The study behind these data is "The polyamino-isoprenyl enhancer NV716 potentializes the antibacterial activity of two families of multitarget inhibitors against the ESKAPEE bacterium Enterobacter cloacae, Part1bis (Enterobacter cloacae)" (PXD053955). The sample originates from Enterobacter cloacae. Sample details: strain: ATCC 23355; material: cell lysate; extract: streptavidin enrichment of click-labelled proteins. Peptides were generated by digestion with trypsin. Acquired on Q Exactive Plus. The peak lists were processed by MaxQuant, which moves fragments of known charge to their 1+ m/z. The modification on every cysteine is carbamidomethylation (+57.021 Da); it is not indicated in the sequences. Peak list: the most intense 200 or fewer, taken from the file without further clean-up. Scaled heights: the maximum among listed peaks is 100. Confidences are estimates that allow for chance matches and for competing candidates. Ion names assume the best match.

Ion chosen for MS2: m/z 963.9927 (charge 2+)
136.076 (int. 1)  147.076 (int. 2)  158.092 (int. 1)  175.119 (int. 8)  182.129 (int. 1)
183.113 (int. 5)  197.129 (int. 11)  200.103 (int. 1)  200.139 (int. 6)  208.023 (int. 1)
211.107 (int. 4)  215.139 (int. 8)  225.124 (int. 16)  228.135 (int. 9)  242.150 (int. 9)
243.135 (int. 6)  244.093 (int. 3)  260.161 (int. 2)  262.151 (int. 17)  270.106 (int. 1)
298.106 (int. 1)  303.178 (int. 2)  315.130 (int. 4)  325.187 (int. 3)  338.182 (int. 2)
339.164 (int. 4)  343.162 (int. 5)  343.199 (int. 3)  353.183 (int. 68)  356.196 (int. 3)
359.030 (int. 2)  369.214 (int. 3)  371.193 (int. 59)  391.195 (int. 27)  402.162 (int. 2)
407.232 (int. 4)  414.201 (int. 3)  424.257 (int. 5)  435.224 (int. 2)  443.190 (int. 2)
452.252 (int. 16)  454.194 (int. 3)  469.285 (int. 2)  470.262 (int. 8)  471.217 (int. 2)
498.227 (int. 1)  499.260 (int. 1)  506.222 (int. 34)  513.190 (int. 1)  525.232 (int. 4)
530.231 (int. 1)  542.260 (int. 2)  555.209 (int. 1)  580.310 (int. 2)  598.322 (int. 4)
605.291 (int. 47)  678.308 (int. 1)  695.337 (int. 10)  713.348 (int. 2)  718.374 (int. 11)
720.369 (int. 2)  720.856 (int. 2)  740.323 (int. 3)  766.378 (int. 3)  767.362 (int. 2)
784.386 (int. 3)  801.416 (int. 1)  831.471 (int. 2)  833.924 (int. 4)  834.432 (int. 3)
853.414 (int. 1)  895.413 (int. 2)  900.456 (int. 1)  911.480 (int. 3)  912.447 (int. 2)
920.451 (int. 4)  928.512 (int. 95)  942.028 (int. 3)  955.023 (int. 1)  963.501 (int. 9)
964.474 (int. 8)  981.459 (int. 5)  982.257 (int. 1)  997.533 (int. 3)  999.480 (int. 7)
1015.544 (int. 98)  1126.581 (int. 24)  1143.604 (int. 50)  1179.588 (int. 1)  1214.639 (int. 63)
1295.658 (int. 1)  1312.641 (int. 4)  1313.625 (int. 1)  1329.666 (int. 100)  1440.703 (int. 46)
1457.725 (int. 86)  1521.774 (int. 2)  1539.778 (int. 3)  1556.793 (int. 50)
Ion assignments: 175.119 (y1 +R) | 262.151 (y2 +S) | 391.195 (y3 +E) | 506.222 (y4 +D) | 605.291 (y5 +V) | 718.374 (y6 +I) | 928.512 (y8 +PL) | 1015.544 (y9 +S) | 1143.604 (y10 +Q) | 1214.639 (y11 +A) | 1329.666 (y12 +D) | 1457.725 (y13 +Q) | 1556.793 (y14 +V) | 243.135 (b2 +EL) | 371.193 (b3 +Q) | 470.262 (b4 +V) | 598.322 (b5 +Q) | 713.348 (b6 +D) | 784.386 (b7 +A) | 912.447 (b8 +Q) | 999.480 (b9 +S) | 158.092 (y1-NH3) | 911.480 (y8-NH3) | 997.533 (y9-H2O) | 1126.581 (y10-NH3) | 1312.641 (y12-NH3) | 1440.703 (y13-NH3) | 720.369 (y13-H2O²⁺) | 720.856 (y13-NH3²⁺) | 1539.778 (y14-NH3) | 833.924 (y15-H2O²⁺) | 225.124 (b2-H2O) | 353.183 (b3-H2O) | 452.252 (b4-H2O) | 580.310 (b5-H2O) | 695.337 (b6-H2O) | 766.378 (b7-H2O) | 767.362 (b7-NH3) | 895.413 (b8-NH3) | 981.459 (b9-H2O) | 215.139 (a2) | 343.199 (a3) | 200.103 (AQ internal) | 200.139 (QV-CO internal) | 228.135 (QV internal) | 242.150 (LQ internal) | 244.093 (QD internal) | 315.130 (QDA internal) | 343.162 (VQD internal) | 356.196 (QVQ internal) | 402.162 (DAQS internal) | 414.201 (VQDA internal) | 443.190 (QDAQ internal) | 469.285 (LQVQ internal) | 471.217 (QVQD internal) | 834.432 (y15-H2O²⁺ isotope) | 1313.625 (y12-NH3 isotope)
ID: ELQVQDAQSPLIVDESR
Est. probability: 0.99
PTMs: none
Chemical formula: C81H135N23O31
Calculated mass: 1925.9694 Da
Mass error: +0.7 ppm
Bonds covered: 14 of 16
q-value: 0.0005
Protein match: Transcriptional regulatory protein BaeR (baeR, A0A7H8UFC0)
Order not shown by the fragments: E1-L2, P10-L11